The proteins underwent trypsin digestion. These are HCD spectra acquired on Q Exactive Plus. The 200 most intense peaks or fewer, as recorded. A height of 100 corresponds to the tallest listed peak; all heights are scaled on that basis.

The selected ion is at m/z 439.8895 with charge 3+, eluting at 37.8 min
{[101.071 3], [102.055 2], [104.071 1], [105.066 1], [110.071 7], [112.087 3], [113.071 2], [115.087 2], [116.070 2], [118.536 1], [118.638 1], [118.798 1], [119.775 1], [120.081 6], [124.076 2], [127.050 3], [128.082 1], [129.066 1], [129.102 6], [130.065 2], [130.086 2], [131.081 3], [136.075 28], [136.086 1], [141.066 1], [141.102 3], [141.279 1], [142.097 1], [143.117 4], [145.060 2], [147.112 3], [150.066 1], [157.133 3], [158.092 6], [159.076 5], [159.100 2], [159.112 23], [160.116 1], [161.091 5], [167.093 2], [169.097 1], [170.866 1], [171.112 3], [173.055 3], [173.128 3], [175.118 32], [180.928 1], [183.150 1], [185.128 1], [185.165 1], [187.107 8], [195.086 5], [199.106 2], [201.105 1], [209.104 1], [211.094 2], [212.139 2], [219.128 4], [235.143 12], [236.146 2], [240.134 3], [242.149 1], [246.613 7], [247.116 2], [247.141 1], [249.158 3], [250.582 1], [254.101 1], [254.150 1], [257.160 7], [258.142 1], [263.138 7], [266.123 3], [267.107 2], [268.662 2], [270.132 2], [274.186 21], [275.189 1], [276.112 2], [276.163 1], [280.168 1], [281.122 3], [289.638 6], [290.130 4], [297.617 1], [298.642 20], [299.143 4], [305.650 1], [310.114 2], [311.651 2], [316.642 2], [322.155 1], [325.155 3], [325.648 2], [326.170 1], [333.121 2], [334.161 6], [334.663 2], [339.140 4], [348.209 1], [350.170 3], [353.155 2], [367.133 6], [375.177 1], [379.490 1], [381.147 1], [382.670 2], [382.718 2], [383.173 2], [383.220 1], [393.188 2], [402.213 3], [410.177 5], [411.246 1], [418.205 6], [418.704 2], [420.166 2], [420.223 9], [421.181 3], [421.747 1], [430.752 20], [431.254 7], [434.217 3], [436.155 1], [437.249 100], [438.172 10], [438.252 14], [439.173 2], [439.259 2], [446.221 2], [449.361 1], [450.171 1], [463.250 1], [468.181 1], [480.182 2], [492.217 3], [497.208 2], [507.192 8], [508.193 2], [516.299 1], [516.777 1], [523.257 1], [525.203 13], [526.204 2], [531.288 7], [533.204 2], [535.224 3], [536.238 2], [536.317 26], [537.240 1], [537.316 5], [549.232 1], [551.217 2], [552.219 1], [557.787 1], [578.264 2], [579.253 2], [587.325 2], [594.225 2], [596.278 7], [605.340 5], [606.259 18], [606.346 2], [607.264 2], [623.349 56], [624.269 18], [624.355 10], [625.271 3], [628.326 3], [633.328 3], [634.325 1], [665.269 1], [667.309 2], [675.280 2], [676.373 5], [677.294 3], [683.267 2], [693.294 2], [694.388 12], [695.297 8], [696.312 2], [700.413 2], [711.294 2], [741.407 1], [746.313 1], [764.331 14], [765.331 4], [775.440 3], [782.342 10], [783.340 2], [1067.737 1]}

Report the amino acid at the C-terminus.
That is arginine (R).

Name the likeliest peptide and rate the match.
1. GDGHASVASVYVR (confidence 0.99)

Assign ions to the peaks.
175.118 (y1), 274.186 (y2), 437.249 (y3), 219.128 (y3++), 536.317 (y4), 268.662 (y4++), 623.349 (y5), 694.388 (y6), 173.055 (b2), 367.133 (b4), 438.172 (b5), 525.203 (b6), 624.269 (b7), 782.342 (b9), 158.092 (y1-NH3), 257.160 (y2-NH3), 420.223 (y3-NH3), 605.340 (y5-H2O), 676.373 (y6-H2O), 775.440 (y7-H2O), 420.166 (b5-H2O), 507.192 (b6-H2O), 254.101 (b6-H2O++), 606.259 (b7-H2O), 677.294 (b8-H2O), 764.331 (b9-H2O), 382.670 (b9-H2O++), 145.060 (a2), 339.140 (a4), 410.177 (a5), 497.208 (a6), 596.278 (a7), 434.217 (parent-NH3+++), 131.081 (internal-AS-CO), 141.066 (internal-AS-H2O), 143.117 (internal-VA-CO), 159.076 (internal-AS), 159.112 (internal-SV-CO), 167.093 (internal-GH-CO), 169.097 (internal-SV-H2O), 171.112 (internal-VA), 187.107 (internal-SV), 195.086 (internal-GH), 209.104 (internal-HA), 235.143 (internal-VY-CO), 240.134 (internal-ASV-H2O), 258.142 (internal-ASV), 263.138 (internal-VY), 266.123 (internal-GHA), 310.114 (internal-DGH), 350.170 (internal-SVY), 353.155 (internal-GHAS), 110.071 (imm. H), 112.087 (imm. R-NH3), 136.075 (imm. Y), 160.116 (internal-SV-CO iso1), 236.146 (internal-VY-CO iso1), 275.189 (y2 iso1), 383.173 (b9-H2O++ iso1), 438.252 (y3 iso1), 439.173 (b5 iso1), 439.259 (y3 iso2), 508.193 (b6-H2O iso1), 526.204 (b6 iso1), 537.316 (y4 iso1), 606.346 (y5-H2O iso1), 607.264 (b7-H2O iso1), 624.355 (y5 iso1), 625.271 (b7 iso1), 765.331 (b9-H2O iso1), 783.340 (b9 iso1)

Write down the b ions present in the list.
b2, b4, b5, b6, b7 and b9.

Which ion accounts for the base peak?
The peak at m/z 437.249 is the ion y3, which here means the last 3 residues (YVR), charge 1+.

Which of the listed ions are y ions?
y1, y2, y3, y4, y5 and y6.

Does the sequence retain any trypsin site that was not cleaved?
No missed sites.